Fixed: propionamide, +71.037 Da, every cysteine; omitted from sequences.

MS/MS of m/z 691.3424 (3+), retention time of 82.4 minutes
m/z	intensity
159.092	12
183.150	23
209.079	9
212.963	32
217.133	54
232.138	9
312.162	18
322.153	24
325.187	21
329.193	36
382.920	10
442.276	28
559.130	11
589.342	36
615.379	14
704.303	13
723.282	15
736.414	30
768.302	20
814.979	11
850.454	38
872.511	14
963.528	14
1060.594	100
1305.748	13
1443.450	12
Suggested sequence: WYAEAM[Oxidation]PFPLNFFLPGR
Match confidence: firm
Alternatives: none
Theoretical neutral mass: 2071.0026 Da | Share of listed intensity explained: 65% | Bond coverage: 9 of 16 | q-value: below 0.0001 | Protein's organism: Bos taurus | Observed mass: 2071.005 Da | Residues whose order the peaks leave open: W1-M6, P7-F8, G16-R17
Labelled peaks:
159.092	imm W
232.138	y2+
312.162	y3-NH3+
322.153	a2+
325.187	int. PLN
329.193	y3+
442.276	y4+
589.342	y5+
704.303	b6-CH4SO+
736.414	y6+
768.302	b6+
850.454	y7+
963.528	y8+
1060.594	y9+

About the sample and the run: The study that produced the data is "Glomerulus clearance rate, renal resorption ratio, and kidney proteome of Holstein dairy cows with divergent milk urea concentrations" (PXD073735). Species of origin: Bos taurus. Sample conditions: strain: German Holstein; material: kidney cortex and medulla; medium: total mixed ration, 15% crude protein. Protease used: trypsin. The instrument in this experiment was Q Exactive HF.